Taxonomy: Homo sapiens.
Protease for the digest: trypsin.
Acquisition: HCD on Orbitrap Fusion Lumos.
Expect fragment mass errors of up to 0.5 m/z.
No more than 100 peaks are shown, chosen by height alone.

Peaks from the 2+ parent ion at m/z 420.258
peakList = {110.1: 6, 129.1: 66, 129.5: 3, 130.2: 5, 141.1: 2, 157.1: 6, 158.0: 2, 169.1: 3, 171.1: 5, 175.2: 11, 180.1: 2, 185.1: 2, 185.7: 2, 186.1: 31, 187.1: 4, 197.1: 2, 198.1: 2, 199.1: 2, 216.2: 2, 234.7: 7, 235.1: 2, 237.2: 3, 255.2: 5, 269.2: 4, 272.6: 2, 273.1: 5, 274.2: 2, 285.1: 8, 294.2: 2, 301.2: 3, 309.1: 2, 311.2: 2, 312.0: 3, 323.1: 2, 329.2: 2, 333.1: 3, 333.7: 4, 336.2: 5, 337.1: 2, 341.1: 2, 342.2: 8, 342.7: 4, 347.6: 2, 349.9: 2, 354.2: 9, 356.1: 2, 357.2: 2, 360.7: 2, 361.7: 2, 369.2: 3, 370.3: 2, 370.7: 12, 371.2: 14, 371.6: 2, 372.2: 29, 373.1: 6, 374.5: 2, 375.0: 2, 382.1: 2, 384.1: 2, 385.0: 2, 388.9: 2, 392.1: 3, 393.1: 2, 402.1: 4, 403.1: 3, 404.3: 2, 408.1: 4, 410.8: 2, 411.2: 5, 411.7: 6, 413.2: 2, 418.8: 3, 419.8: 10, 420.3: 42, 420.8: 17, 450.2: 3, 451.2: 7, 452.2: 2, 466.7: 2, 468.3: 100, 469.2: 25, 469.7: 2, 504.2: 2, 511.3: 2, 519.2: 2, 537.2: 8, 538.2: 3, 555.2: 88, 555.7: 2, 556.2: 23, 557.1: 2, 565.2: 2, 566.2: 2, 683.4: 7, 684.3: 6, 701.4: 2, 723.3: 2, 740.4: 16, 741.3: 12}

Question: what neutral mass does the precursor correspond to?
Taking the proton mass 1.00728 off the m/z and then multiplying by 2 gives 838.501 Da.

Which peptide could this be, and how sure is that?
VGKSPPVR - 0.99

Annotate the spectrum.
129.1 [a2]; 175.2 [y1]; 285.1 [b3]; 354.2 [b4-H2O or y3-NH3]; 370.7 [y7++]; 371.2 [y3]; 372.2 [b4]; 373.1 [b4 13C]; 468.3 [y4]; 537.2 [y5-H2O]; 555.2 [y5]; 683.4 [y6]; 723.3 [y7-NH3]; 740.4 [y7]

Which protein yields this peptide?
Versican core protein (VCAN, P13611), residues 26 to 33.

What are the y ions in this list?
y1, y3, y4, y5, y6 and y7.